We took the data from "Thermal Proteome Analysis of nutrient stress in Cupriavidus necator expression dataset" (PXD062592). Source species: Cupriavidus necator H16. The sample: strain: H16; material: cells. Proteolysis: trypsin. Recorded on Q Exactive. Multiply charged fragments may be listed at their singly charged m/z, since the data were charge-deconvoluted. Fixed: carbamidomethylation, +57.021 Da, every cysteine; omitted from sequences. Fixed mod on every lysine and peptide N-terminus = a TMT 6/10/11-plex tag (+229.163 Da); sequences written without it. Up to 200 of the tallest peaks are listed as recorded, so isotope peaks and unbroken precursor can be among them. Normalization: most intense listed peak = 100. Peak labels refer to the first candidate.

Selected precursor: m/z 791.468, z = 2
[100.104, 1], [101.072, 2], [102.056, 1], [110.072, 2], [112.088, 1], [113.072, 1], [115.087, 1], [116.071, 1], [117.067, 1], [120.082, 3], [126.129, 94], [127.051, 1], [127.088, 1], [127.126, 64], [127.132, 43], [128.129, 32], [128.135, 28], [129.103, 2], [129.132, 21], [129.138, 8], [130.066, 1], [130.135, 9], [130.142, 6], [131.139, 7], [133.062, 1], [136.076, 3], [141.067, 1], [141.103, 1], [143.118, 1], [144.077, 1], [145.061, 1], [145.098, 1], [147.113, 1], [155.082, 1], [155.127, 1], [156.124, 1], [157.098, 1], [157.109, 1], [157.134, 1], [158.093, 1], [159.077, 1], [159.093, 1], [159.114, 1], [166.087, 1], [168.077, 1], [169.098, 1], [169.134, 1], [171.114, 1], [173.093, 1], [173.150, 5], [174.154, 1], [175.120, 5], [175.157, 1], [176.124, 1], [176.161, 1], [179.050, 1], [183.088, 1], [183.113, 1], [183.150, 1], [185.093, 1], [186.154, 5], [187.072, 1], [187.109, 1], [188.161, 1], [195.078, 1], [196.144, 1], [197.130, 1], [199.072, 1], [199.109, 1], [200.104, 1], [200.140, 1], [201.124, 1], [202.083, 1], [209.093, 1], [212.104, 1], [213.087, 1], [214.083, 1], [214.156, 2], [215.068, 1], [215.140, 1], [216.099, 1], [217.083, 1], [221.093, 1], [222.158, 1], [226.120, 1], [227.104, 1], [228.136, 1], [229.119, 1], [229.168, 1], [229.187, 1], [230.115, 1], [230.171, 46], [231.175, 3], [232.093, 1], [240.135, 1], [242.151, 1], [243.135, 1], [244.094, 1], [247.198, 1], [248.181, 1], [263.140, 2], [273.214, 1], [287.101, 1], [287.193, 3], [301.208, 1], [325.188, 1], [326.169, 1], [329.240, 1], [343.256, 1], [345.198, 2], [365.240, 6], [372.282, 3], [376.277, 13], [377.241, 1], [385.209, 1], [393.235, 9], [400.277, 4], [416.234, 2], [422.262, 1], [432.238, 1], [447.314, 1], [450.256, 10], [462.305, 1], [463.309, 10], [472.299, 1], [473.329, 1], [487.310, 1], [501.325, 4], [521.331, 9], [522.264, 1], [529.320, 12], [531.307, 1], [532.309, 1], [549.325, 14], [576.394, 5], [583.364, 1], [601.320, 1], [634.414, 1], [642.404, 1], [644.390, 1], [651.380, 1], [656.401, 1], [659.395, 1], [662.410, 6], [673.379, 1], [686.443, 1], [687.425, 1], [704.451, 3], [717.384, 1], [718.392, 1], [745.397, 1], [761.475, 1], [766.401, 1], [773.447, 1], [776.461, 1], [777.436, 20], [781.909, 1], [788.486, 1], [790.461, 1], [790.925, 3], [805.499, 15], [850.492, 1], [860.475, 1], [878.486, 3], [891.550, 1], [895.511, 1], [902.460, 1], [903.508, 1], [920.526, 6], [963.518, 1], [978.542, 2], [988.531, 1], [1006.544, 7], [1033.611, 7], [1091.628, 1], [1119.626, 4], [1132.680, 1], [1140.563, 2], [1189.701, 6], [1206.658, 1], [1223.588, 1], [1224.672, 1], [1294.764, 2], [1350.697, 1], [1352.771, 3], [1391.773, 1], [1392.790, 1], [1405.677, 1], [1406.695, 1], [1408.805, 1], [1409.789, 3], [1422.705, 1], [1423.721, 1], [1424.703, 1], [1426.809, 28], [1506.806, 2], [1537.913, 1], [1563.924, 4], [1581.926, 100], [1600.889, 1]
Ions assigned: 376.277 (y_1 +K), 463.309 (y_2 +S), 576.394 (y_3 +L), 704.451 (y_4 +Q), 805.499 (y_5 +T), 920.526 (y_6 +D), 1033.611 (y_7 +I), 1132.680 (y_8 +V), 1189.701 (y_9 +G), 393.235 (b_1 +Y), 450.256 (b_2 +G), 549.325 (b_3 +V), 662.410 (b_4 +I), 777.436 (b_5 +D), 878.486 (b_6 +T), 1006.544 (b_7 +Q), 1119.626 (b_8 +L), 1206.658 (b_9 +S), 686.443 (y_4-H2O), 687.425 (y_4-NH3), 903.508 (y_6-NH3), 860.475 (b_6-H2O), 988.531 (b_7-H2O), 365.240 (a_1), 422.262 (a_2), 521.331 (a_3), 634.414 (a_4), 850.492 (a_6), 978.542 (a_7), 1091.628 (a_8), 1581.926 (prec), 385.209 (internal-GVID), 101.072 (Q immonium), 136.076 (Y immonium), 230.171 (tag ion), 126.129 (reporter), 127.126 (reporter), 127.132 (reporter), 128.129 (reporter), 128.135 (reporter), 129.132 (reporter), 129.138 (reporter), 130.135 (reporter), 130.142 (reporter), 131.139 (reporter), 231.175 (tag ion iso1)
Possible peptides: {"YGVIDTQLSK": "99%"}
Share of listed intensity explained: 77% | Source protein: Glutathione S-transferase (H16_A1090, Q0KCP0) | Position in protein: 140-149 | Species: Cupriavidus necator | Precursor neutral mass: 1580.921 Da | Termini: one end was not made by the enzyme | Residues the ladder does not order: none